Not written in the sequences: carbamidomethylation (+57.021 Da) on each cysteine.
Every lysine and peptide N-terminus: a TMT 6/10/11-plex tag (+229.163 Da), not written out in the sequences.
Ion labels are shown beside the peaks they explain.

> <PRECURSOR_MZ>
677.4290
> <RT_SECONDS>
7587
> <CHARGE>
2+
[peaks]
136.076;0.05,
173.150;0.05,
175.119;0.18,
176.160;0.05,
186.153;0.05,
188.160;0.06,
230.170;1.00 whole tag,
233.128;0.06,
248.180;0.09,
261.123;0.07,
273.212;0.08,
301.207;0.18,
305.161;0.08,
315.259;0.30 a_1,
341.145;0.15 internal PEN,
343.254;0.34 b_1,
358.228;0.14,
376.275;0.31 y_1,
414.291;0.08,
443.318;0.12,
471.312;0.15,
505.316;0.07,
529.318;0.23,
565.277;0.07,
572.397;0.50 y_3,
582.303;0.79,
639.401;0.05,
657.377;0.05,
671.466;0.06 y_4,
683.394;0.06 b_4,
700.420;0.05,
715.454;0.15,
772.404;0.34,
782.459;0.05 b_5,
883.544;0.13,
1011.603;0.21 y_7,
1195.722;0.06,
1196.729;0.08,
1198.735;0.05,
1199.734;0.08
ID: IPENVPVK [0.99]
Precursor error: +0.1 ppm; Backbone bonds with an ion: 4 of 7; Protein: Charged multivesicular body protein 6 (CHMP6, Q96FZ7); Protein positions: 182-189; Organism: Homo sapiens

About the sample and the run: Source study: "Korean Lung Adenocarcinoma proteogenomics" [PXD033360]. Taxon: Homo sapiens. Experimental condition: material: lung tissue; clinical group: never-smoker lung adenocarcinoma without EGFR or ALK alteration; extract: tryptic peptides, high-pH reversed-phase fraction, global proteome; fraction: 4. Protease: trypsin. Data were collected with HCD fragmentation on Q Exactive.